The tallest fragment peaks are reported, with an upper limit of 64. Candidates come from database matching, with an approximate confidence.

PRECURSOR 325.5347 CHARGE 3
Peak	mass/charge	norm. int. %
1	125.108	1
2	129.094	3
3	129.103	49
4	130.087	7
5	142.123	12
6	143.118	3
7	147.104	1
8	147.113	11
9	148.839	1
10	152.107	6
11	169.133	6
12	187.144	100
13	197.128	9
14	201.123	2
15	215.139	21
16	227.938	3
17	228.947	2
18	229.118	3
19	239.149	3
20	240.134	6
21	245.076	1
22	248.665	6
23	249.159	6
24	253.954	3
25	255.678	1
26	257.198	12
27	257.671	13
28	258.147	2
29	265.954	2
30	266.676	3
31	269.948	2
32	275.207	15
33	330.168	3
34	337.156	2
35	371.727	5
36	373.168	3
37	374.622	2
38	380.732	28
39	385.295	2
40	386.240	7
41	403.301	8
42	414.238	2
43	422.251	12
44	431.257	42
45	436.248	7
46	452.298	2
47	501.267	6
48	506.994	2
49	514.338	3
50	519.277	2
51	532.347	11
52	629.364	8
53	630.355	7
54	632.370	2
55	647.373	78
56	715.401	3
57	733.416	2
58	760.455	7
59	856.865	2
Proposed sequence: LTLDEKKK
ID confidence: very high
Mods: none | Formula: C43H79N11O14 | Calculated mass: 973.5808 Da | Mass error: +1.5 ppm | Cleavages seen: 7 of 7 | Source protein: Probable E3 ubiquitin-protein ligase HERC6 (HERC6, Q8IVU3) | Organism: Homo sapiens | Observed mass: 973.582 Da | Residues the ladder does not order: none
Identified fragments:
129.10 y1-18
130.09 y1-17
147.11 y1
187.14 a2
197.13 b2-18
201.12 internal LD-28
215.14 b2
229.12 internal LD
240.13 internal EK-18
245.08 internal DE
257.20 y2-18
257.67 y4-18(2+)
258.15 internal EK
266.68 y4(2+)
275.21 y2
330.17 internal TLD
371.73 y6-18(2+)
380.73 y6(2+)
385.30 y3-18
386.24 internal EKK
403.30 y3
422.25 y7-18(2+)
431.26 y7(2+)
501.27 internal DEKK
514.34 y4-18
532.35 y4
629.36 y5-18
630.36 y5-17
647.37 y5
760.46 y6

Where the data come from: The specimen is from Homo sapiens. The proteins were cleaved with trypsin. Dissociation method: HCD.